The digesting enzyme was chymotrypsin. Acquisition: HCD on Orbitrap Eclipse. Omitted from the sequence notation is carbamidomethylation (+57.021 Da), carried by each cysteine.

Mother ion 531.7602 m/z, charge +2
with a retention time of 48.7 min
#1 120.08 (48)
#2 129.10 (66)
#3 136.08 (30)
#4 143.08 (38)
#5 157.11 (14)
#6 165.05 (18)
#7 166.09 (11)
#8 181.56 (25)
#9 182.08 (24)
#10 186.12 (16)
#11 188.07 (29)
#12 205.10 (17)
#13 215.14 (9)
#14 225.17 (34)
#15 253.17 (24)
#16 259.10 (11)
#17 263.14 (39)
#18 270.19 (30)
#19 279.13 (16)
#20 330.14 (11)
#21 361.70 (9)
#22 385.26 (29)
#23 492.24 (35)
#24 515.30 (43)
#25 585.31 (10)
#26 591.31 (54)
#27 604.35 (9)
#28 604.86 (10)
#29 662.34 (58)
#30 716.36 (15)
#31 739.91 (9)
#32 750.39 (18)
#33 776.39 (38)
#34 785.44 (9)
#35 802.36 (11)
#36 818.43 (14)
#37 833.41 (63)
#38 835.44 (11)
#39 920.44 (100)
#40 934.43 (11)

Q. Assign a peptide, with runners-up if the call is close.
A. AASGNAVRMW
How sure: high, 99%
Other possibilities: none close

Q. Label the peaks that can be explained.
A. 920.44 is y8 | 833.41 is y7 | 662.34 is y5 | 591.31 is y4 | 143.08 is b2 | 776.39 is y6 | 492.24 is y3 | 205.10 is y1 | 330.14 is int ASGN | 259.10 is int SGN